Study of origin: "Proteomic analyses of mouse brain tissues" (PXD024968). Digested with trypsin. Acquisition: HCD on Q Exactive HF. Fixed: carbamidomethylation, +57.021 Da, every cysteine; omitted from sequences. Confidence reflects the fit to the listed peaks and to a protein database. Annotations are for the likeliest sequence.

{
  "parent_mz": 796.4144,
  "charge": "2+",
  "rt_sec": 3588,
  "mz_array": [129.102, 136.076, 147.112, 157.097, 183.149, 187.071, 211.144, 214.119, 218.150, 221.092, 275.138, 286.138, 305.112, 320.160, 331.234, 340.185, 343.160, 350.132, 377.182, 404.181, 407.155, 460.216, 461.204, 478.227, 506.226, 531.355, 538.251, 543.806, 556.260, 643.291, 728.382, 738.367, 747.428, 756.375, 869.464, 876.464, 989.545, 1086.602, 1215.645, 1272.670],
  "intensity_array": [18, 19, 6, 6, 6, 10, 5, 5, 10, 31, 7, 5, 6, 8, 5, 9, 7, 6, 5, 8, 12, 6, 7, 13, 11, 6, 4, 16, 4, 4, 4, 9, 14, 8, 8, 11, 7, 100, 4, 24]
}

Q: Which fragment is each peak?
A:
mz,ion
147.112,y1
218.150,y2
331.234,y3
531.355,y5
747.428,y7
876.464,y8
989.545,y9
1086.602,y10
543.806,y10²⁺
1215.645,y11
1272.670,y12
221.092,b2
320.160,b3
377.182,b4
506.226,b5
129.102,y1-H2O
478.227,a5
157.097,int GV
183.149,int PL-CO
187.071,int GE
211.144,int PL
214.119,int GVG
286.138,int VGE
340.185,int EPL
343.160,int GVGE
556.260,int PLESE
643.291,int PLESES
136.076,imm(Y)

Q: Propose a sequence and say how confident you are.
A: YGVGEPLESESLIAK, probability 99%